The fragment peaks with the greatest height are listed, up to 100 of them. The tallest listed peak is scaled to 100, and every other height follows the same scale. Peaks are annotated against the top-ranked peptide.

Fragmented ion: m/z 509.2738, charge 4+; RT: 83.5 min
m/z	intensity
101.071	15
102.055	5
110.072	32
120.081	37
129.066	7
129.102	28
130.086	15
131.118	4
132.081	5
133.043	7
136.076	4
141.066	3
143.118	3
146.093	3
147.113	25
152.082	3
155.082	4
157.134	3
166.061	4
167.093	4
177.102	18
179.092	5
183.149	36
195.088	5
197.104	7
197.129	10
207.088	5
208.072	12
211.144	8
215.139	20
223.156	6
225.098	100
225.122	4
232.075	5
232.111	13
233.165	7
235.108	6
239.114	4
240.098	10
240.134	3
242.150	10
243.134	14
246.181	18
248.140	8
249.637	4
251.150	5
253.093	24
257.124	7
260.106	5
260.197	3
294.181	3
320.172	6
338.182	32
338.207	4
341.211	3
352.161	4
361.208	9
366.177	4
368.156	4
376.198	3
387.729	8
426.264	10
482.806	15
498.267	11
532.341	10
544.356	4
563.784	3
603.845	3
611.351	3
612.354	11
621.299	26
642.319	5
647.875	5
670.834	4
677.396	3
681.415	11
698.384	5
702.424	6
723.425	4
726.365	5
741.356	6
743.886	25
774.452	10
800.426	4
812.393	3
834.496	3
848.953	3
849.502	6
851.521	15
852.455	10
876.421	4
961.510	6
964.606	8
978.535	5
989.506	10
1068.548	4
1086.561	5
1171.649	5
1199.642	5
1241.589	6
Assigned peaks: 147.113 [y(1) +K], 246.181 [y(2) +V], 361.208 [y(3) +D], 498.267 [y(4) +H], 249.637 [y(4) 2+], 611.351 [y(5) +I], 698.384 [y(6) +S], 743.886 [y(13) 2+], 800.426 [y(14) 2+ +L], 848.953 [y(15) 2+ +P], 225.098 [b(2) +SH], 338.182 [b(3) +I], 129.102 [y(1)-H2O], 130.086 [y(1)-NH3], 207.088 [b(2)-H2O], 320.172 [b(3)-H2O], 197.104 [a(2)], 352.161 [internal HDV], 366.177 [internal IHD], 642.319 [internal PTRSAE], 102.055 [imm. E], 110.072 [imm. H], 120.081 [imm. F]
Peptide call: SHIPLPTRSAEFSIHDVK
Estimated confidence: confident
Other candidates: none close
Chemical formula: C91H144N26O27
Share of listed intensity explained: 40%
Neutral mass: 2033.066 Da

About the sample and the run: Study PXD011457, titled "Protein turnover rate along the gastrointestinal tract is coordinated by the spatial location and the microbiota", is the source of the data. The sample is from Mus musculus. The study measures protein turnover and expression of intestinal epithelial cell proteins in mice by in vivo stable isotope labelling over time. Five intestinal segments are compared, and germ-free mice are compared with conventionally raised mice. Sample conditions: fraction: SAX fraction pH 11. The peptides result from digestion with trypsin. Fragment ions were generated by HCD.